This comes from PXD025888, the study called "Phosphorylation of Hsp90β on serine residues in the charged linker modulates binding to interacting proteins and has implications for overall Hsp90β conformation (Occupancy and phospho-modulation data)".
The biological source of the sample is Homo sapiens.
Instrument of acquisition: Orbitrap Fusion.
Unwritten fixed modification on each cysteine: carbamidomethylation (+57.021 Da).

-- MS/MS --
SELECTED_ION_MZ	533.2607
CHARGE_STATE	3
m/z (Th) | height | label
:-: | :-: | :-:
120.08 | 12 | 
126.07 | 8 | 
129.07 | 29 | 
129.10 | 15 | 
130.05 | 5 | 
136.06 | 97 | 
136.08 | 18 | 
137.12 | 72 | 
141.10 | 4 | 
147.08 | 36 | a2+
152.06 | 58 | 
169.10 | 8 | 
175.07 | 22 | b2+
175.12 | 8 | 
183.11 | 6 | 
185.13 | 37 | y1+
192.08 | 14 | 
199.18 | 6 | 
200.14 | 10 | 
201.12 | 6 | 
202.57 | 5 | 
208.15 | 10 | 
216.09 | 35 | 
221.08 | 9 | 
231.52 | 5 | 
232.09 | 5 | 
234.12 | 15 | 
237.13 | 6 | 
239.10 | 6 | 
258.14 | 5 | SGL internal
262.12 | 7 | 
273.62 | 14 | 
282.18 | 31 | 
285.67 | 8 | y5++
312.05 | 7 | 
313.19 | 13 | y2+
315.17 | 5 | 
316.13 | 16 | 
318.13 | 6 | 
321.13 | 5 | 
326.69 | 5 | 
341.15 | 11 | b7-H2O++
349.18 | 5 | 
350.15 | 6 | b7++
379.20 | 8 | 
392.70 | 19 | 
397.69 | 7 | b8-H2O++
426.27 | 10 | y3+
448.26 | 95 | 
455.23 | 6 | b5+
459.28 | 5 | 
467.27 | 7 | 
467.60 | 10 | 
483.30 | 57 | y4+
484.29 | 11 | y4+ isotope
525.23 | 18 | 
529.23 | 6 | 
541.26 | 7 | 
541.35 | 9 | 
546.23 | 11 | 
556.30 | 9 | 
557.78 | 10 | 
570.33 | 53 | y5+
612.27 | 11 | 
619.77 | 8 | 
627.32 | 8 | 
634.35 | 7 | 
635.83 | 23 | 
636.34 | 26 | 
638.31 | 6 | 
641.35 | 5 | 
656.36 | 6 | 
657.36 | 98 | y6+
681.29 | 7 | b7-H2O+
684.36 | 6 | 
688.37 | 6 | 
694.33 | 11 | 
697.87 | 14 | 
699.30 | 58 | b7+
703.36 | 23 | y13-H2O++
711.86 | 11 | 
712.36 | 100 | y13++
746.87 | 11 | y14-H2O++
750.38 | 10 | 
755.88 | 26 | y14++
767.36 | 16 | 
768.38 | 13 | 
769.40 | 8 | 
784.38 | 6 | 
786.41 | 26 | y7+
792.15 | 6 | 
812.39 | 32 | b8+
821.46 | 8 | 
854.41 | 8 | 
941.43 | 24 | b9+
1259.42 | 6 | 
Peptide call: SSGGR(+10.01)EDLESSGLQR(+10.01) (prob. 99%)
Mods: a heavy SILAC label on R5 and a heavy SILAC label on R15
Molecular formula: C49[13C]12H104N14[15N]8O27
Mass error: -0.2 ppm
Taxon: Homo sapiens
Order taken from the database: G3-R5, E6-D7